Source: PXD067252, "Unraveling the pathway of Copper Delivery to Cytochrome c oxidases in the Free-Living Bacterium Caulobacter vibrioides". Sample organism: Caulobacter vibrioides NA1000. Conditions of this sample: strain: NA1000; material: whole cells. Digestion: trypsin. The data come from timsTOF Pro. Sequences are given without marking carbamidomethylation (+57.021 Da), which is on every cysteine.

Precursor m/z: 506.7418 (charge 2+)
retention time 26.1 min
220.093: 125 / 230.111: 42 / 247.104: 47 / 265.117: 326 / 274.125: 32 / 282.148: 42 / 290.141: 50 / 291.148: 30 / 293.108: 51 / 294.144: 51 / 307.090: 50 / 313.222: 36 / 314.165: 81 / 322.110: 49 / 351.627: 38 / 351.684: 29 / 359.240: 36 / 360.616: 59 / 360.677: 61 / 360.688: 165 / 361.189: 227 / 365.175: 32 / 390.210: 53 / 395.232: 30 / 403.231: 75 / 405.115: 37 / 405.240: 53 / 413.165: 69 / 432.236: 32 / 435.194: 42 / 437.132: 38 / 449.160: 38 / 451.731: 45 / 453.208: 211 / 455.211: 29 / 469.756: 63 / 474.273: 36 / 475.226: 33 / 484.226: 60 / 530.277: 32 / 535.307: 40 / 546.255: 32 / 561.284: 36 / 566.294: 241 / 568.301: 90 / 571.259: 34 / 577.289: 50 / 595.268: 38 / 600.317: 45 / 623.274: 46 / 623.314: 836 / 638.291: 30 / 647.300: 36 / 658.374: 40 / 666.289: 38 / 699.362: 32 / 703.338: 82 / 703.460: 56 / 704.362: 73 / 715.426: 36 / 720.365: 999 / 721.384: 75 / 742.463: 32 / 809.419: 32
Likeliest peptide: EYPGLYDR
Confidence: very strong
Modifications: none
Elemental formula: C46H65N11O15
Error: +2.8 ppm
Source protein: D-galactose 1-dehydrogenase (CCNA_01018, A0A0H3C753)
Precursor neutral mass: 1011.469 Da
Order not fixed by the main ion series: E1-Y2, D7-R8
Annotated peaks:
220.093: 125 "?" / 230.111: 42 "?" / 247.104: 47 "?" / 265.117: 326 "a2" / 274.125: 32 "?" / 282.148: 42 "?" / 290.141: 50 "y2" / 291.148: 30 "?" / 293.108: 51 "b2" / 294.144: 51 "?" / 307.090: 50 "?" / 313.222: 36 "?" / 314.165: 81 "?" / 322.110: 49 "?" / 351.627: 38 "?" / 351.684: 29 "y6-H2O^2" / 359.240: 36 "?" / 360.616: 59 "?" / 360.677: 61 "?" / 360.688: 165 "y6^2" / 361.189: 227 "?" / 365.175: 32 "?" / 390.210: 53 "?" / 395.232: 30 "?" / 403.231: 75 "?" / 405.115: 37 "?" / 405.240: 53 "?" / 413.165: 69 "?" / 432.236: 32 "?" / 435.194: 42 "y3-H2O" / 437.132: 38 "?" / 449.160: 38 "?" / 451.731: 45 "?" / 453.208: 211 "y3" / 455.211: 29 "?" / 469.756: 63 "?" / 474.273: 36 "?" / 475.226: 33 "?" / 484.226: 60 "?" / 530.277: 32 "?" / 535.307: 40 "?" / 546.255: 32 "int. PGLYD" / 561.284: 36 "?" / 566.294: 241 "y4" / 568.301: 90 "?" / 571.259: 34 "?" / 577.289: 50 "?" / 595.268: 38 "?" / 600.317: 45 "?" / 623.274: 46 "?" / 623.314: 836 "y5" / 638.291: 30 "?" / 647.300: 36 "?" / 658.374: 40 "?" / 666.289: 38 "?" / 699.362: 32 "?" / 703.338: 82 "y6-NH3" / 703.460: 56 "?" / 704.362: 73 "?" / 715.426: 36 "?" / 720.365: 999 "y6" / 721.384: 75 "?" / 742.463: 32 "?" / 809.419: 32 "?"